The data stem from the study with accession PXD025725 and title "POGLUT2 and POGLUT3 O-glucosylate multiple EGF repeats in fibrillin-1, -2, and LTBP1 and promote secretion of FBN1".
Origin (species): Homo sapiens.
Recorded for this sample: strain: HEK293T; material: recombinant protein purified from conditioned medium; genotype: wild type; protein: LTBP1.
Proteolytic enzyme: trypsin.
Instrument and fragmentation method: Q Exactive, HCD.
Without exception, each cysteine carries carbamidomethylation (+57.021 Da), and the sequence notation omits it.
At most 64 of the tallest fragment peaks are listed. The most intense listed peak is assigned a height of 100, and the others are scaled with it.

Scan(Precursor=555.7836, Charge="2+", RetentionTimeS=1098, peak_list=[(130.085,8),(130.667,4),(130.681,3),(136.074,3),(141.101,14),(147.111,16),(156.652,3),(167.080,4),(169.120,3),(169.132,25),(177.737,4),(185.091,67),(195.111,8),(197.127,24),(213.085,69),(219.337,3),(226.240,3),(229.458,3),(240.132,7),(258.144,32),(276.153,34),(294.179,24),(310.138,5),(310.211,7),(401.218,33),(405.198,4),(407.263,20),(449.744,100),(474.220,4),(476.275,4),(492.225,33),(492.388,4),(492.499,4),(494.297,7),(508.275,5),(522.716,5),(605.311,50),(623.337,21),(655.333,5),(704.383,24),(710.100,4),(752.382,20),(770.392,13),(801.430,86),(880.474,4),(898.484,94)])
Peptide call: PDPPVISEEK (99%)
Chemical formula: C49H79N11O18; Mass error: -7.0 ppm; Share of listed intensity explained: 87%; Cleavages seen: 8 of 9; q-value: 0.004; From protein: Latent-transforming growth factor beta-binding protein 1 (LTBP1, Q14766)
Peak assignments:
| m/z | ion |
|---|---|
| 449.744 | y8++ |
| 898.484 | y8+ |
| 801.430 | y7+ |
| 213.085 | b2+ |
| 185.091 | a2+ |
| 605.311 | y5+ |
| 276.153 | y2+ |
| 492.225 | y4+ |
| 401.218 | y7++ |
| 258.144 | y2-H2O+ |
| 169.132 | int. PV-CO |
| 197.127 | int. PV |
| 294.179 | int. PPV |
| 704.383 | y6+ |
| 623.337 | int. PPVISE |
| 407.263 | int. PPVI |
| 147.111 | y1+ |
| 195.111 | int. PP |
| 130.085 | y1-NH3+ |
| 310.211 | int. PVI |
| 494.297 | int. PPVIS |
| 310.138 | b3+ |
| 474.220 | y4-H2O+ |
| 405.198 | y3+ |
| 880.474 | y8-H2O+ |